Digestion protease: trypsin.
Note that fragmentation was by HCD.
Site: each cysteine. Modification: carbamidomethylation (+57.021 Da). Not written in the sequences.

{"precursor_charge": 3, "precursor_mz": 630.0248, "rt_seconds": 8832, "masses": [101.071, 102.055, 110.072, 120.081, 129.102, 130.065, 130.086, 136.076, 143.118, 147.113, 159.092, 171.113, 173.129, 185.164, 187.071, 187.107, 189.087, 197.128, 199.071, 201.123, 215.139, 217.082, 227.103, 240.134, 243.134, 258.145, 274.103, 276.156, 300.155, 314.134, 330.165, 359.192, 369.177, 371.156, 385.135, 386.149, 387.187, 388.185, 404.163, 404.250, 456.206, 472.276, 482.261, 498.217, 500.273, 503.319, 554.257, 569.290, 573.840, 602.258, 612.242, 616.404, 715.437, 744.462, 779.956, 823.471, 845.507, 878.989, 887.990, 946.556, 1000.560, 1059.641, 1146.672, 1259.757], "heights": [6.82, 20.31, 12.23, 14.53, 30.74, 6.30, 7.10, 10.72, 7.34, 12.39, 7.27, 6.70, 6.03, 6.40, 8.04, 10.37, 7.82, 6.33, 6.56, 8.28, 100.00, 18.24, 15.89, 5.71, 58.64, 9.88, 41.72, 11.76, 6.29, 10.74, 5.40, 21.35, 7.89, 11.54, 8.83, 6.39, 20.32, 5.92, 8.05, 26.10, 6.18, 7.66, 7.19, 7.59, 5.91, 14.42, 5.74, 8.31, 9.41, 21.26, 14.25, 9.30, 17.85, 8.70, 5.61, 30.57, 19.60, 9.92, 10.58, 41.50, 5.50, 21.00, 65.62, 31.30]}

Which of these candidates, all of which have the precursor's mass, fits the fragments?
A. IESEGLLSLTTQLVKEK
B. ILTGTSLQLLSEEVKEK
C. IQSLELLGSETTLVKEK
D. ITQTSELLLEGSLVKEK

Answer: A
Matches (b and y ions) = 18 for A, 5 for B, 6 for C and 7 for D.

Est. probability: 99%
Explained peaks:
- a2, 215.139
- y10, 1146.672
- b2, 243.134
- int SEG, 274.103
- y8, 946.556
- y11, 1259.757
- y1-H2O, 129.102
- y15++, 823.471
- y3, 404.250
- y9, 1059.641
- int SEGL, 387.187
- Imm-E, 102.055
- y7, 845.507
- int ES, 217.082
- y13++, 715.437
- y4, 503.319
- y1, 147.113
- y2, 276.156
- y16++, 887.990
- y16-H2O++, 878.989
- y2-H2O, 258.145
- y10++, 573.840
- y5, 616.404
- y6, 744.462
- int LS, 201.123
- int EG, 187.071
- int ES-CO, 189.087
- b5-H2O, 498.217
- int GL-CO, 143.118
- y1-NH3, 130.086
- Imm-Q, 101.071
- int GL, 171.113
- int ES-H2O, 199.071
- int EGL, 300.155
- int LS-CO, 173.129
- y14++, 779.956
- b3, 330.165